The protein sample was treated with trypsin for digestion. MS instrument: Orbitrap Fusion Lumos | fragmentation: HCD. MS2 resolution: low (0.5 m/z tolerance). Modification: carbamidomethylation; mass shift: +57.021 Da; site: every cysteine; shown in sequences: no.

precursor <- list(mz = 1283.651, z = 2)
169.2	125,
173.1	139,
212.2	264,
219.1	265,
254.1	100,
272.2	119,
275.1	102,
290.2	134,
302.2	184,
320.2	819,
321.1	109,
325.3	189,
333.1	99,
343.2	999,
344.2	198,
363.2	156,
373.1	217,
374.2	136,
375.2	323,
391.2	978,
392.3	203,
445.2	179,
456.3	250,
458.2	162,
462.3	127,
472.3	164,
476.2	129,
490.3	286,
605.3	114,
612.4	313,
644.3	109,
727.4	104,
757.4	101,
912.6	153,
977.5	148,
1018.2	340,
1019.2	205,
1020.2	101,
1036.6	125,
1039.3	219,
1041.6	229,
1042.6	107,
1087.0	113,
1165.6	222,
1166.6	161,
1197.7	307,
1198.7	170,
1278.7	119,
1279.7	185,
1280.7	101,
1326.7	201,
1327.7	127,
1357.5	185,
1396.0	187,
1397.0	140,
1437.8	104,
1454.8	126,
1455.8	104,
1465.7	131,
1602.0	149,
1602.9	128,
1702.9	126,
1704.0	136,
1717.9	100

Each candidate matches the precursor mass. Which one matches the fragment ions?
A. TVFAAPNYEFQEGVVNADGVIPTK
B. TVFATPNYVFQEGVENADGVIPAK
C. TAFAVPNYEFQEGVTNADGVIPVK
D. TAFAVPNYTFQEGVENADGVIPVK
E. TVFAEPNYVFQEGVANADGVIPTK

The peptide is TAFAVPNYTFQEGVENADGVIPVK (D).

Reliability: high, 99%
Peak assignments: 343.2 y3 | 456.3 y4 | 612.4 y6 | 727.4 y7 | 912.6 y9 | 1041.6 y10 | 1197.7 y12 | 1326.7 y13 | 1454.8 y14 | 1602.0 y15 | 1702.9 y16 | 1039.3 y19++ | 173.1 b2 | 320.2 b3 | 391.2 b4 | 490.3 b5 | 325.3 y3-H2O | 302.2 b3-H2O | 373.1 b4-H2O | 472.3 b5-H2O | 363.2 a4 | 462.3 a5 | 392.3 b4 isotope | 1042.6 y10 isotope | 1198.7 y12 isotope | 1327.7 y13 isotope | 1455.8 y14 isotope | 1602.9 y15 isotope | 1704.0 y16 isotope